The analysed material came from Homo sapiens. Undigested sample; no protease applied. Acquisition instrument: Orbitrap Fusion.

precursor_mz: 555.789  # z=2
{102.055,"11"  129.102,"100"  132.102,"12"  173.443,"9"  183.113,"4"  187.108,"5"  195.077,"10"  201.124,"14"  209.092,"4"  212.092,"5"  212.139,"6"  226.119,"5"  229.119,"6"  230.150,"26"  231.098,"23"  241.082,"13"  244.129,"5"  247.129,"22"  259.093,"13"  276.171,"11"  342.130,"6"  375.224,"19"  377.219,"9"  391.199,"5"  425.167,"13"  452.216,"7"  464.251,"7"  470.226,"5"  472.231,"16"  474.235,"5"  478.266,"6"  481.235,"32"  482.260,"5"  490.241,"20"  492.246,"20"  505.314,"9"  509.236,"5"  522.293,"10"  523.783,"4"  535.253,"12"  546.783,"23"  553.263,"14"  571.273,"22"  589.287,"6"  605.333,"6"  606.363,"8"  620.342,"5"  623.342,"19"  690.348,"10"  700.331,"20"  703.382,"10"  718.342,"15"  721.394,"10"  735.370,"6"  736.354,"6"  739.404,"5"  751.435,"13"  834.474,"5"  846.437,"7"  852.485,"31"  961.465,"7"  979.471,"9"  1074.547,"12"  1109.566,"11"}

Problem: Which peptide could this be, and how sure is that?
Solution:
1. EETKTFKDL | 99%

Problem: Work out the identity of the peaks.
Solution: 102.06 is a1 | 132.10 is y1 | 212.14 is int. TK-18 | 229.12 is y2-18 | 230.15 is int. TK | 231.10 is a2 | 241.08 is b2-18 | 244.13 is int. KD | 247.13 is y2 | 259.09 is b2 | 276.17 is int. FK | 342.13 is b3-18 | 375.22 is y3 | 377.22 is int. KTF | 391.20 is int. FKD | 470.23 is b4-18 | 478.27 is int. TKTF | 481.24 is b8-18^2+ | 482.26 is y8-18^2+ | 490.24 is b8^2+ | 492.25 is int. TFKD | 505.31 is int. KTFK | 522.29 is y4 | 546.78 is parent-18^2+ | 571.27 is b5-18 | 589.29 is b5 | 605.33 is y5-18 | 623.34 is y5 | 718.34 is b6-18 | 736.35 is b6 | 751.44 is y6 | 834.47 is y7-18 | 846.44 is b7-18 | 852.49 is y7 | 961.47 is b8-18 | 979.47 is b8

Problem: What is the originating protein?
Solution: Probable ATP-dependent RNA helicase DDX47 (DDX47, Q9H0S4), residues 21 to 29.

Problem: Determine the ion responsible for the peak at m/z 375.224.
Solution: m/z 375.224: y3, the last 3 residues (KDL), charge 1+.